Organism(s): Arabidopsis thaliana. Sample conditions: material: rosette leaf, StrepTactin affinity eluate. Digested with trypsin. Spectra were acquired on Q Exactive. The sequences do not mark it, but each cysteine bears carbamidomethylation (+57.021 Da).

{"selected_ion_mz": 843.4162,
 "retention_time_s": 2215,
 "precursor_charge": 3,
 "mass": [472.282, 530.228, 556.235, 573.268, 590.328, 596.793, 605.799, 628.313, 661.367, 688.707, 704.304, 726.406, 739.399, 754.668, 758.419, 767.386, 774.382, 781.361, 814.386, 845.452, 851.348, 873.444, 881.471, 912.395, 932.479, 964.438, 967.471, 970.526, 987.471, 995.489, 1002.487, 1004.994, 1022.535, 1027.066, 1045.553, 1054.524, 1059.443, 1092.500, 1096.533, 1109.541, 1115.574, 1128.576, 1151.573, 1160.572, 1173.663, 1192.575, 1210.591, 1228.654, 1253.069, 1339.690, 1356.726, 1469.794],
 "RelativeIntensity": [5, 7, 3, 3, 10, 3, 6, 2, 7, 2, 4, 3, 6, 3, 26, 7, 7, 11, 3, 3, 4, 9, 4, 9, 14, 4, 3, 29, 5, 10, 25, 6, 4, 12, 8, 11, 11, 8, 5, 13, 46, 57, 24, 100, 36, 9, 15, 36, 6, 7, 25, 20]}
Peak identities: {"b9 2+": 530.228, "internal-PDVFN": 573.268, "internal-PDVFNM": 704.304, "y13-H2O 2+": 726.406, "y7": 758.419, "b7": 781.361, "y8": 873.444, "b8": 912.395, "y9": 1002.487, "y17 2+": 1004.994, "y18-CH4SO 2+": 1022.535, "y18 2+": 1054.524, "b9": 1059.443, "y10": 1115.574, "y20-CH4SO 2+": 1128.576, "y20-H2O 2+": 1151.573, "y20 2+": 1160.572, "y11": 1228.654, "y12-NH3": 1339.690, "y12": 1356.726, "y13": 1469.794}
Plausible peptides:
1. AHPDVFNMM(ox)LQILEDGRLTD(-h2o)SK (uncertain)
2. AHPDVFNMM(ox)LQILEDGRLT(-h2o)DSK (outside chance)
3. AHPDVFNMM(ox)LQILEDGRLTDS(-h2o)K (outside chance)
4. AHPDVFNM(ox)MLQILEDGRLT(-h2o)DSK (outside chance)
Localization is not certain.
Measured neutral mass: 2527.227 Da